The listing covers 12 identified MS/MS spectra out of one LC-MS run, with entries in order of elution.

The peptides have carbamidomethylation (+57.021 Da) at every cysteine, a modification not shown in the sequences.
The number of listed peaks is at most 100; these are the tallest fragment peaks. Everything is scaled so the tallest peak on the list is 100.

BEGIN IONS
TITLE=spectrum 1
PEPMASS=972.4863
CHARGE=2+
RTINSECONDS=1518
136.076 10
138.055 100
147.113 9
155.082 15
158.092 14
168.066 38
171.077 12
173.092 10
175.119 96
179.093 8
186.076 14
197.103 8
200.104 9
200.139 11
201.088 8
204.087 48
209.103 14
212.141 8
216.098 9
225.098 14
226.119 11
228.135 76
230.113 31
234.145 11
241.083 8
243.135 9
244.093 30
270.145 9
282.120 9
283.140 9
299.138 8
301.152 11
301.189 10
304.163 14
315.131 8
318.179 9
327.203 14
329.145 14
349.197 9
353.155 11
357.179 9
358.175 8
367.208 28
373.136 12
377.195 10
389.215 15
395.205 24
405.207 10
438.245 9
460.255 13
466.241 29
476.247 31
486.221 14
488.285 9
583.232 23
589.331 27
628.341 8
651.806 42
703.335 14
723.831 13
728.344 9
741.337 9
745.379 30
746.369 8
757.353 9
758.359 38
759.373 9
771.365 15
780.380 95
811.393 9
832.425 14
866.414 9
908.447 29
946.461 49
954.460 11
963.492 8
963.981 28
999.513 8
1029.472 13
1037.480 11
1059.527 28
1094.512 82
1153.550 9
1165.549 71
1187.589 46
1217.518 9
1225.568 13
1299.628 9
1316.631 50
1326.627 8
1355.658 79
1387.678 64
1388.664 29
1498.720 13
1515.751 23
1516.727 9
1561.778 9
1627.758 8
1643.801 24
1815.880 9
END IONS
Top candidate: KATQQAEQLNNELATER
Confidence: 99%
Alternative assignments: n/a
Source protein: Myosin heavy chain 11 (MYH11, A0ABI7XLU1)
Peak annotations: 175.12 -> y1+, 1355.66 -> b12+, 1387.68 -> y12+, 1316.63 -> y11+, 946.46 -> y8+, 1187.59 -> y10+, 476.25 -> y4+, 908.45 -> y16++, 1059.53 -> y9+, 963.98 -> precursor-NH3++, 589.33 -> y5+, 1643.80 -> y14+, 1515.75 -> y13+, 329.15 -> int(QAE), 832.43 -> y7+, 304.16 -> y2+, 158.09 -> y1-NH3+, 1498.72 -> y13-NH3+, 200.14 -> b2+, 301.15 -> int(ATQ), 405.21 -> y3+, 301.19 -> b3+, 283.14 -> int(ATQ-H2O), 357.18 -> int(NEL), 1815.88 -> y16+, 1299.63 -> y11-NH3+, 358.18 -> int(TQQ), 628.34 -> b6+, 963.49 -> precursor-H2O++

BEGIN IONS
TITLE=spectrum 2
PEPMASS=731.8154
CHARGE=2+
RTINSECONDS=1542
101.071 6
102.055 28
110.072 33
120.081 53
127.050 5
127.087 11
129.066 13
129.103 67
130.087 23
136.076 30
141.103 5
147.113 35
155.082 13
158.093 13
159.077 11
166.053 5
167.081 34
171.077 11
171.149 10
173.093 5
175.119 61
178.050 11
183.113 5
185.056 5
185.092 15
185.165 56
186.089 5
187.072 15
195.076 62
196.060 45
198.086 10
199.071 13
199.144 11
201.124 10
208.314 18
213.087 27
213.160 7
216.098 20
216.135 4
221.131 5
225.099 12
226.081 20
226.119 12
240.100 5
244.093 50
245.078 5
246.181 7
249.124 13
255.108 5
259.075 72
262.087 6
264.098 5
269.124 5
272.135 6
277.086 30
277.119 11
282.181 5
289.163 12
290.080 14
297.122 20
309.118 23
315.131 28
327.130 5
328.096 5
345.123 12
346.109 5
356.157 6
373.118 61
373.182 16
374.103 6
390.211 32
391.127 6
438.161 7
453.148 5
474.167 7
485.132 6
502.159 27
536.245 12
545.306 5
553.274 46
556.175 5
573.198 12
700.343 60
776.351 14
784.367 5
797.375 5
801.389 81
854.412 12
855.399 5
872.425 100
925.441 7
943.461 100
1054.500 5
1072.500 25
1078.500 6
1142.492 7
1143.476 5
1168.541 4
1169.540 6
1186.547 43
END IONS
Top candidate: EM[Oxidation]NEAATFYTNR
Confidence: 99%
Alternative assignments: n/a
Source protein: Adenylyl cyclase-associated protein (CAP2, A0ABI7YY55)
Peak annotations: 943.46 -> y8+, 872.43 -> y7+, 801.39 -> y6+, 259.08 -> b2-H2O+, 175.12 -> y1+, 373.12 -> b3-H2O+, 700.34 -> y5+, 120.08 -> immonium F, 244.09 -> int(NE), 553.27 -> y4+, 1186.55 -> y10+, 390.21 -> y3+, 136.08 -> immonium Y, 277.09 -> b2+, 315.13 -> int(NEA), 102.06 -> a1+, 502.16 -> b4-H2O+, 213.09 -> b2-CH4SO+, 1072.50 -> y9+, 226.08 -> int(NE-H2O), 216.10 -> int(TN), 297.12 -> int(NEA-H2O), 373.18 -> y3-NH3+, 155.08 -> int(AT-H2O), 249.12 -> int(TF), 158.09 -> y1-NH3+, 289.16 -> y2+, 854.41 -> y7-H2O+, 536.25 -> y4-NH3+, 573.20 -> b5-H2O+, 198.09 -> int(TN-H2O), 925.44 -> y8-H2O+, 1169.54 -> y10-H2O+ 13C, 391.13 -> b3+, 272.14 -> y2-NH3+, 374.10 -> b3-NH3+, 262.09 -> int(M[Oxidation]N), 1054.50 -> y9-H2O+, 327.13 -> b3-CH4SO+, 221.13 -> int(TF-CO), 173.09 -> int(AT), 784.37 -> y6-NH3+, 855.40 -> y7-NH3+, 1168.54 -> y10-H2O+

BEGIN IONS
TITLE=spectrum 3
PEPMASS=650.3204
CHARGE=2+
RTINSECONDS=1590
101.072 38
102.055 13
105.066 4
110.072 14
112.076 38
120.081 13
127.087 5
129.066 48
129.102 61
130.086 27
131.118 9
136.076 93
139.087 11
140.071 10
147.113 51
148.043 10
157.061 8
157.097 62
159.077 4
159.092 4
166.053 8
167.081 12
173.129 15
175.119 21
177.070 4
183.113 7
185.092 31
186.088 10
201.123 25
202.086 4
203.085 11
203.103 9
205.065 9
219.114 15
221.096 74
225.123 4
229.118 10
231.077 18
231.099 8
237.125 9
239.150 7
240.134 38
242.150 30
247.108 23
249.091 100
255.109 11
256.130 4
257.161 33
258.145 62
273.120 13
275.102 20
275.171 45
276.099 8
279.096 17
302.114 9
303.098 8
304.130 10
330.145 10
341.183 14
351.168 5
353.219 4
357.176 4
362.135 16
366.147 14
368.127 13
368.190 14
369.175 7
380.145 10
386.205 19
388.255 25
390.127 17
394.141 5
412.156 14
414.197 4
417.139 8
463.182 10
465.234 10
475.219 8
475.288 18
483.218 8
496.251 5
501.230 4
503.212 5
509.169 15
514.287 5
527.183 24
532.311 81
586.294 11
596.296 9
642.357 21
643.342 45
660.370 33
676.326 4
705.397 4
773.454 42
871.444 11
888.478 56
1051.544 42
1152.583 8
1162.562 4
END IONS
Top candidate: M[Oxidation]TYDIQGSLQK
Confidence: 99%
Alternative assignments: n/a
Source protein: AP-3 complex subunit delta domain-containing protein (AP3D1, A0ABI8AS10)
Peak annotations: 249.09 -> b2+, 136.08 -> immonium Y, 532.31 -> y5+, 221.10 -> a2+, 258.15 -> y2-NH3+, 129.10 -> y1-H2O+, 888.48 -> y8+, 147.11 -> y1+, 643.34 -> y6-NH3+, 275.17 -> y2+, 773.45 -> y7+, 1051.54 -> y9+, 101.07 -> immonium Q, 660.37 -> y6+, 257.16 -> y2-H2O+, 185.09 -> b2-CH4SO+, 242.15 -> int(IQ), 130.09 -> y1-NH3+, 201.12 -> int(SL), 388.26 -> y3+, 527.18 -> b4+, 642.36 -> y6-H2O+, 386.21 -> int(IQGS), 231.08 -> b2-H2O+, 475.29 -> y4+, 279.10 -> int(YD), 362.14 -> int(TYD-H2O), 509.17 -> b4-H2O+, 173.13 -> int(SL-CO), 412.16 -> b3+, 273.12 -> int(QGS), 255.11 -> int(QGS-H2O), 186.09 -> int(QG), 229.12 -> int(DI), 463.18 -> b4-CH4SO+, 380.15 -> int(TYD), 1152.58 -> y10+, 183.11 -> int(SL-H2O), 394.14 -> b3-H2O+, 414.20 -> int(DIQG), 357.18 -> int(DIQ)

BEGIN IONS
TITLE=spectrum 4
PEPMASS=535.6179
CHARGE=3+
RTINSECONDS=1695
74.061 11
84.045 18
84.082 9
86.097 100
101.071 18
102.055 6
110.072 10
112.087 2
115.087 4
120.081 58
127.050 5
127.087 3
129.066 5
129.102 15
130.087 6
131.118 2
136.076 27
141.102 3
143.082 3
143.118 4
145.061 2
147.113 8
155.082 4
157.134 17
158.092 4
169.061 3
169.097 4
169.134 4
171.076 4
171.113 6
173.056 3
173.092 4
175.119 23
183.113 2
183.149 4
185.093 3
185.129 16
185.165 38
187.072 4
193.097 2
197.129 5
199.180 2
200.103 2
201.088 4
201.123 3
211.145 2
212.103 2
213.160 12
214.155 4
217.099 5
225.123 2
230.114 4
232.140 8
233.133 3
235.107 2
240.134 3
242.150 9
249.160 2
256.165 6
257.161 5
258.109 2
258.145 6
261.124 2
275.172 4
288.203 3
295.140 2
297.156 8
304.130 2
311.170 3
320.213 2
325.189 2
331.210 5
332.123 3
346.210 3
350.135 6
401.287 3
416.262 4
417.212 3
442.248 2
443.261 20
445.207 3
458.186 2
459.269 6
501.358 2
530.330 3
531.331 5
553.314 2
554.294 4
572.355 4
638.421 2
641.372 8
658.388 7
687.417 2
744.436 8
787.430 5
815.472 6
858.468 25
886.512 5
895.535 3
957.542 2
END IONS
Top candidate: EGYLQIGATTQPAQK
Confidence: 90%
Alternative assignments: n/a
Peak annotations: 86.10 -> immonium L/I, 136.08 -> immonium Y, 443.26 -> y4+, 101.07 -> immonium Q, 84.05 -> immonium E-H2O, 129.10 -> y1-H2O+, 74.06 -> y1++, 242.15 -> int(IGA), 84.08 -> immonium K-NH3, 147.11 -> y1+, 297.16 -> int(QPA), 102.06 -> a1+, 130.09 -> y1-NH3+, 258.15 -> y2-NH3+, 350.14 -> b3+, 257.16 -> y2-H2O+, 554.29 -> y5-NH3+, 187.07 -> b2+, 230.11 -> int(GAT), 275.17 -> y2+, 332.12 -> b3-H2O+, 346.21 -> y3+, 445.21 -> b4-H2O+, 169.06 -> b2-H2O+, 212.10 -> int(GAT-H2O)

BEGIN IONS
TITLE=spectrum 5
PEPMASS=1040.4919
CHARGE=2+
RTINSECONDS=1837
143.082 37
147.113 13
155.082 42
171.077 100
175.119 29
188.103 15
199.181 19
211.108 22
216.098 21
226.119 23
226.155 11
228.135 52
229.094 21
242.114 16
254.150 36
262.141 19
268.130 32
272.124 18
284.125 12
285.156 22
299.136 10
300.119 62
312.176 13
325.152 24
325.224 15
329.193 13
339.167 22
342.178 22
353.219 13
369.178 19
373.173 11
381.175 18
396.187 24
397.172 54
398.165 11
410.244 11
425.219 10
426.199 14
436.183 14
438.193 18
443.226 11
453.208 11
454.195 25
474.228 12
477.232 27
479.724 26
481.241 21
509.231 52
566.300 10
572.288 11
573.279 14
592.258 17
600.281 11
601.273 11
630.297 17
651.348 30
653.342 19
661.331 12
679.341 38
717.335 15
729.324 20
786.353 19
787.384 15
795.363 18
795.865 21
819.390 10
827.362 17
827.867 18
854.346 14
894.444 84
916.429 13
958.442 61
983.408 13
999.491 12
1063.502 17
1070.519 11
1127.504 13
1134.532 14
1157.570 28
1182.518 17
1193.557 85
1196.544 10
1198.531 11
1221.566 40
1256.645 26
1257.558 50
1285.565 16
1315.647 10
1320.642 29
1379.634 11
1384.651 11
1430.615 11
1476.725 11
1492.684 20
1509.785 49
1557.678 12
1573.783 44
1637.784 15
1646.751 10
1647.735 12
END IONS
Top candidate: LNNTPGVVSAFSTM[Oxidation]M[Oxidation]SVHR
Confidence: 90%
Alternative assignments: n/a
Source protein: ATP synthase peripheral stalk subunit OSCP, mitochondrial (ATP5PO, A0ABI7YNG7)
Peak annotations: 228.14 -> b2+, 1573.78 -> y15-CH4SO+, 1221.57 -> y11-CH4SO+, 679.34 -> b7-NH3+, 1320.64 -> y12-CH4SO+, 175.12 -> y1+, 325.15 -> b3-NH3+, 342.18 -> b3+, 211.11 -> b2-NH3+, 1063.50 -> y9-CH4SO+, 1285.57 -> y11+, 1637.78 -> y15+, 1134.53 -> y10-CH4SO+, 426.20 -> b4-NH3+, 1127.50 -> y9+, 916.43 -> y8-CH4SO+, 312.18 -> y2+, 1384.65 -> y12+, 443.23 -> b4+, 1476.73 -> y14-CH4SO+, 1198.53 -> y10+, 425.22 -> b4-H2O+, 819.39 -> y15++

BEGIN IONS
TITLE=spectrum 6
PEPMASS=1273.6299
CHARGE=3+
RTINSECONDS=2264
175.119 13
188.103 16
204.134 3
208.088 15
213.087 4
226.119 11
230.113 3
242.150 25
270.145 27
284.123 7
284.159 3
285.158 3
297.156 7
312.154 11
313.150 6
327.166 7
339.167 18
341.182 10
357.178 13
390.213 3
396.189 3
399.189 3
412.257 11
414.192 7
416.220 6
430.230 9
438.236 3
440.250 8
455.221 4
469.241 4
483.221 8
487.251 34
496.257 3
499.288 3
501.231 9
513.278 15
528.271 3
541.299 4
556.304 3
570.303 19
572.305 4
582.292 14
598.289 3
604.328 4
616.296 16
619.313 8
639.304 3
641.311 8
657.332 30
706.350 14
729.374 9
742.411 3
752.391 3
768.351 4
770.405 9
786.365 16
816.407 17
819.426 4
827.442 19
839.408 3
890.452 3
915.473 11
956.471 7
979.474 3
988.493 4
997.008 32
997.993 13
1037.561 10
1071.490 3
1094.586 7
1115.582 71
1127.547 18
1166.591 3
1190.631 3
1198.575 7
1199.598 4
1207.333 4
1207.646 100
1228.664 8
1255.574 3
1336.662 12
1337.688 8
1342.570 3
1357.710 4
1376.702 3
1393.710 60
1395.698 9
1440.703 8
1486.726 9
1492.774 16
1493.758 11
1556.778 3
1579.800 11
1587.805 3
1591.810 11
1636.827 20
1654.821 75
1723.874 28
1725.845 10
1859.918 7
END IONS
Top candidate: SPSPSAVGHSYGQSPATANYGSQTEEIPQALSGATASGR
Confidence: 90%
Alternative assignments: n/a
Source protein: Zinc finger piccolo-type domain-containing protein (BSN, A0ABI7ZKT6)
Peak annotations: 1115.58 -> y12+, 706.35 -> y8+, 175.12 -> y1+, 1725.85 -> y35++, 1486.73 -> y15+, 619.31 -> y7+, 1228.66 -> y13+, 1859.92 -> y19+, 1357.71 -> y14+, 819.43 -> y9+, 390.21 -> y4+, 1587.81 -> y16+, 1255.57 -> b13+

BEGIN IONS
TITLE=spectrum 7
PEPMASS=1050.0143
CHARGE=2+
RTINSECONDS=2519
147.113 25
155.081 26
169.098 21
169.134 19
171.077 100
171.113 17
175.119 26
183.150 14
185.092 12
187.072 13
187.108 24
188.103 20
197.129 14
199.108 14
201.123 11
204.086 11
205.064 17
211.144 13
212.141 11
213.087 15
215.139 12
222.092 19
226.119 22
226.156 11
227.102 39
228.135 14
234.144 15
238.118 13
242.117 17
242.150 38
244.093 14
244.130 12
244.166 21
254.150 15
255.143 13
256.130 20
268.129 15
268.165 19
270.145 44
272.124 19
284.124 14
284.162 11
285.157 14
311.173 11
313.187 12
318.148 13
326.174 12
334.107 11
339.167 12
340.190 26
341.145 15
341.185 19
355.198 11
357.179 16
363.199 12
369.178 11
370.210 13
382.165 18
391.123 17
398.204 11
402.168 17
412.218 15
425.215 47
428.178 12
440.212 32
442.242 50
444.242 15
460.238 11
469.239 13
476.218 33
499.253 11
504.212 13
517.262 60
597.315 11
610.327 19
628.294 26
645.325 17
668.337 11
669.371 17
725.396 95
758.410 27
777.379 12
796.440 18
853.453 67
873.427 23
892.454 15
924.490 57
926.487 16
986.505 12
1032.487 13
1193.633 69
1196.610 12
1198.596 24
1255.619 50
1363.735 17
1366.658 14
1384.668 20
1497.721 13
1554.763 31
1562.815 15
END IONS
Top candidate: GDVSSVGLEGPDIDLQGPESK
Confidence: 99%
Alternative assignments: n/a
Source protein: AHNAK nucleoprotein (AHNAK, A0ABI8ARF9)
Peak annotations: 517.26 -> y5+, 1255.62 -> y12+, 1554.76 -> y15+, 758.41 -> y7+, 628.29 -> y6-NH3+, 147.11 -> y1+, 1198.60 -> y11+, 873.43 -> y8+, 1384.67 -> y13+, 272.12 -> b3+, 645.33 -> y6+, 357.18 -> int(DLQ), 341.15 -> b4-H2O+, 234.14 -> y2+, 1366.66 -> y13-H2O+, 284.12 -> int(EGP), 1497.72 -> y14+, 428.18 -> b5-H2O+, 986.51 -> y9+, 326.17 -> int(PDI), 244.13 -> a3+, 460.24 -> y4+, 499.25 -> y5-H2O+

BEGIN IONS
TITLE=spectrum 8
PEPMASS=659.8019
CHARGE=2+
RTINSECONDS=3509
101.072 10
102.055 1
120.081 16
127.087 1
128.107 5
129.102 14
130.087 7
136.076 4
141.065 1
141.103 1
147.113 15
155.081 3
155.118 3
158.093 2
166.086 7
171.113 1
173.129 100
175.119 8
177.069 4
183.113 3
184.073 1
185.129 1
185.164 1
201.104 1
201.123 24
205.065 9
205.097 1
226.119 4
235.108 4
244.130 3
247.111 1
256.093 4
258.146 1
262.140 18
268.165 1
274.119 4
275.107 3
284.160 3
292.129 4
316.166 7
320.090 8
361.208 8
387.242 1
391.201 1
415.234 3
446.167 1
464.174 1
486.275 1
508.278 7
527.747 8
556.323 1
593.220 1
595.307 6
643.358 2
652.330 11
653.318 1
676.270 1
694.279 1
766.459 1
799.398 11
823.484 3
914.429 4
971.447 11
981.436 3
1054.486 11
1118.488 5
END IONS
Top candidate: TVM[Oxidation]GDFGSFVDK
Confidence: 99%
Alternative assignments: n/a
Source protein: Albumin (ALB, P49064)
Peak annotations: 173.13 -> a2+, 201.12 -> b2+, 262.14 -> y2+, 120.08 -> immonium F, 147.11 -> y1+, 129.10 -> y1-H2O+, 1054.49 -> y10-CH4SO+, 799.40 -> y7+, 652.33 -> y6+, 971.45 -> y9+, 205.07 -> int(M[Oxidation]G), 361.21 -> y3+, 320.09 -> int(M[Oxidation]GD), 508.28 -> y4+, 130.09 -> y1-NH3+, 595.31 -> y5+, 1118.49 -> y10+, 177.07 -> int(M[Oxidation]G-CO), 274.12 -> int(FGS-H2O), 292.13 -> int(FGS), 914.43 -> y8+, 235.11 -> int(SF), 183.11 -> b2-H2O+, 284.16 -> b3-CH4SO+, 244.13 -> y2-H2O+, 391.20 -> y7-H2O++, 247.11 -> int(VM[Oxidation]), 205.10 -> int(FG)

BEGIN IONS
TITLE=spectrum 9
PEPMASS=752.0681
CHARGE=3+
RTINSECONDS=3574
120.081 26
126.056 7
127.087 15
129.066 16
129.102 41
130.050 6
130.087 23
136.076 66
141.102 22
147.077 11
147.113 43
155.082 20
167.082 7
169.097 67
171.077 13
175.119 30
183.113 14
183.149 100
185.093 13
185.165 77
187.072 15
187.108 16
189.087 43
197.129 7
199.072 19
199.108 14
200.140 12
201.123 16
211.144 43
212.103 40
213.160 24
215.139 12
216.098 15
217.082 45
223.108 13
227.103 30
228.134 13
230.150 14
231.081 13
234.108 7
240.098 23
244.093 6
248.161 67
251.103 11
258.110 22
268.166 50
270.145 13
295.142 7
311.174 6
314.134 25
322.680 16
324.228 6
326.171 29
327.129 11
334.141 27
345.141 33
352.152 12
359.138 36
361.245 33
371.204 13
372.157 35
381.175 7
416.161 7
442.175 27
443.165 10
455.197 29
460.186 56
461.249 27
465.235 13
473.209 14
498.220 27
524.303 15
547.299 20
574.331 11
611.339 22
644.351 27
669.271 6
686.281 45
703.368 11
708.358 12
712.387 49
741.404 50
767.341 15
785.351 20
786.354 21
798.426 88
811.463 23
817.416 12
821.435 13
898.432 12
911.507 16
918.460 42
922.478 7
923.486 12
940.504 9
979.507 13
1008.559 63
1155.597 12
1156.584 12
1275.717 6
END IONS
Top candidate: ASPSPTDPIIPAVPIGPPPAGFR
Confidence: 90%
Alternative assignments: n/a
Source protein: pyruvate carboxylase (PC, A0ABI8ASF2)
Peak annotations: 798.43 -> y8+, 1008.56 -> y10+, 741.40 -> y7+, 175.12 -> y1+, 644.35 -> y6+, 120.08 -> immonium F, 547.30 -> y5+, 322.68 -> y6++, 911.51 -> y9+, 371.20 -> y7++, 979.51 -> b10+, 228.13 -> a3+, 1275.72 -> y13+
Apparently also in the isolation window: LVPNM[Oxidation]TPEVVSEQVTSYLTK/3 at m/z 751.06, with 147.11 -> y1+, 213.16 -> b2+, 248.16 -> y2+, 361.25 -> y3+, 524.30 -> y4+, 611.34 -> y5+, 712.39 -> y6+, 898.43 -> b8+

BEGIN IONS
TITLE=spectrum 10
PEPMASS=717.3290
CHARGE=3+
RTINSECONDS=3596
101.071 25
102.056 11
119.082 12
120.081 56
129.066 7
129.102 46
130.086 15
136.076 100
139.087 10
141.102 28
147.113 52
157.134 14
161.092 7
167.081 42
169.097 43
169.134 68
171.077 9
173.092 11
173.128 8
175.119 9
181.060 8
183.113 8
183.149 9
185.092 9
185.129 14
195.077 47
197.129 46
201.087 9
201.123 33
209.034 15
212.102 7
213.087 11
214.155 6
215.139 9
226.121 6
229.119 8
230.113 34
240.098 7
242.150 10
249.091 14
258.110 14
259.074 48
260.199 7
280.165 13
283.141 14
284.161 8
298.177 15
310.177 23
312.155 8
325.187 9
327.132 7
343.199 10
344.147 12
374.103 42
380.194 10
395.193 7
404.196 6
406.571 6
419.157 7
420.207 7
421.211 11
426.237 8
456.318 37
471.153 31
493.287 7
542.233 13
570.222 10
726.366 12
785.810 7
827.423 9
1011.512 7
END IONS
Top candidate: [Gln->pyro-Glu]-QM[Oxidation]DPVTQLYTM[Oxidation]TSSLEYK
Confidence: 90%
Alternative assignments: n/a
Source protein: CD166 antigen (ALCAM, A0ABI7X3W5)
Peak annotations: 136.08 -> immonium Y, 147.11 -> y1+, 259.07 -> b2+, 195.08 -> b2-CH4SO+, 129.10 -> y1-H2O+, 374.10 -> b3+, 471.15 -> b4+, 101.07 -> immonium Q, 310.18 -> y2+, 130.09 -> y1-NH3+, 298.18 -> int(PVT), 280.17 -> int(PVT-H2O), 726.37 -> y6+, 102.06 -> immonium E, 421.21 -> y3-H2O+, 343.20 -> int(TQL), 570.22 -> b5+, 827.42 -> y7+, 325.19 -> int(TQL-H2O), 312.16 -> int(DPV), 426.24 -> int(PVTQ)

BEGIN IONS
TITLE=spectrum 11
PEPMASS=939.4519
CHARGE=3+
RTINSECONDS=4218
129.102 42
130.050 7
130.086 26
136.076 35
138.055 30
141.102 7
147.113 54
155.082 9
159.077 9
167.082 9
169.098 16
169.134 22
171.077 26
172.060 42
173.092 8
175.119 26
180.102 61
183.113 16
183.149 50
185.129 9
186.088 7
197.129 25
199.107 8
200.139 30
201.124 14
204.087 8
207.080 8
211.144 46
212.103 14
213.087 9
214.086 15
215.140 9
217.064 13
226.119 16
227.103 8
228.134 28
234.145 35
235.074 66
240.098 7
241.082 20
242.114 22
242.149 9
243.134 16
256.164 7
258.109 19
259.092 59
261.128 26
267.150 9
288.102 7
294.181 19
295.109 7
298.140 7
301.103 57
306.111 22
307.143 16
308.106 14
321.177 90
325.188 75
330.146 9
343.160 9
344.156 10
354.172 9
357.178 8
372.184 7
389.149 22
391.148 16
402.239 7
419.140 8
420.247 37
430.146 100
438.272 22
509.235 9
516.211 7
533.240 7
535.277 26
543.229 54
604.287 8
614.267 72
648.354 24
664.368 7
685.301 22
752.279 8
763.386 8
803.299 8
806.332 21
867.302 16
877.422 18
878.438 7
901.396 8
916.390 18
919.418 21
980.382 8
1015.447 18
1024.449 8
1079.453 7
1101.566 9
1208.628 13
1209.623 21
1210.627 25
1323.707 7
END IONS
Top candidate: LM[Oxidation]SANASDLPLNIECFM[Oxidation]NDLDVSSK
Confidence: 90%
Alternative assignments: n/a
Source protein: Heat shock protein family A (Hsp70) member 4 like (HSPA4L, A0ABI7XGG8)
Peak annotations: 321.18 -> y3+, 325.19 -> int(PLN), 147.11 -> y1+, 129.10 -> y1-H2O+, 420.25 -> y4+, 234.15 -> y2+, 535.28 -> y5+, 261.13 -> b2+, 130.09 -> y1-NH3+, 197.13 -> b2-CH4SO+, 648.35 -> y6+, 306.11 -> int(M[Oxidation]SA), 438.27 -> int(LPLN), 806.33 -> b8+, 919.42 -> b9+, 877.42 -> y8+, 344.16 -> int(SANA), 343.16 -> int(NDL), 330.15 -> b3-H2O+, 1024.45 -> y9+, 763.39 -> y7+, 357.18 -> int(NIE), 604.29 -> b6+, 901.40 -> b9-H2O+, 288.10 -> int(M[Oxidation]SA-H2O), 533.24 -> b5+, 516.21 -> b5-NH3+, 402.24 -> y4-H2O+

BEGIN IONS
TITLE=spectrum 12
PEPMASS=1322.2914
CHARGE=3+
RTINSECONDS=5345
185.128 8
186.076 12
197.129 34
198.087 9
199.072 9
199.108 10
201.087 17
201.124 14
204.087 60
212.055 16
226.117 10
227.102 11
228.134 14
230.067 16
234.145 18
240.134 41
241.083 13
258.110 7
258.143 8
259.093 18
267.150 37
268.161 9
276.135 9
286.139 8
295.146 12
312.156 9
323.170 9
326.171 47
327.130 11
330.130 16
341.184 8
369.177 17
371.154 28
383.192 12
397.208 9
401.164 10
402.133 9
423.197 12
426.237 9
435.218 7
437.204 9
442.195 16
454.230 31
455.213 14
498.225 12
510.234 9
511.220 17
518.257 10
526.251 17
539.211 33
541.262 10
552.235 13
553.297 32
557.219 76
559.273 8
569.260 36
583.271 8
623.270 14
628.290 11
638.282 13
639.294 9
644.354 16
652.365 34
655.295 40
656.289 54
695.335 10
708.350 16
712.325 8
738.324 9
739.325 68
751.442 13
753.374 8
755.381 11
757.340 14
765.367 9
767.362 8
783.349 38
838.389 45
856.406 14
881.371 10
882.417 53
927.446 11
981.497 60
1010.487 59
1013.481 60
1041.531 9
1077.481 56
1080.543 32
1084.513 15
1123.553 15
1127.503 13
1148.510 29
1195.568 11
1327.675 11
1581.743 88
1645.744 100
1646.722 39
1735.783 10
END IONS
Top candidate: AEEPVEGAVVVPGTDADVTVATLVPAAEEAPVEEAEM[Oxidation]EK
Confidence: 90%
Alternative assignments: n/a
Source protein: Amphiphysin (AMPH, A0ABI7X3D8)
Peak annotations: 1645.74 -> y15+, 557.22 -> int(PGTDAD), 739.33 -> y13++, 981.50 -> b10+, 1013.48 -> y9-CH4SO+, 1077.48 -> y9+, 882.42 -> b9+, 326.17 -> int(EPV), 240.13 -> int(PAA), 655.30 -> b6+, 783.35 -> b8+, 569.26 -> int(PAAEEA), 553.30 -> int(PVEGAV), 1080.54 -> b11+, 454.23 -> int(PVEGA), 1148.51 -> y10+, 371.15 -> int(PGTD), 201.09 -> b2+, 369.18 -> int(PAAE), 526.25 -> b5+, 442.20 -> int(PGTDA), 330.13 -> b3+, 1084.51 -> y10-CH4SO+, 228.13 -> int(GAV), 455.21 -> int(EEPV), 623.27 -> y5+, 552.24 -> y4+, 423.20 -> y3+, 498.23 -> int(PAAEE), 383.19 -> int(PVEG), 881.37 -> y7+, 397.21 -> int(EAPV), 639.29 -> y11++, 559.27 -> y5-CH4SO+, 258.14 -> y2-H2O+, 712.33 -> b7+, 286.14 -> int(VEG), 258.11 -> int(EGA)

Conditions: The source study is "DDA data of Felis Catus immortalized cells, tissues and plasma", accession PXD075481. Organism: Felis catus. Experimental condition: material: brain tissue; health: healthy. Protein digestion was performed with trypsin. Instrument: Q Exactive HF; fragmentation: HCD.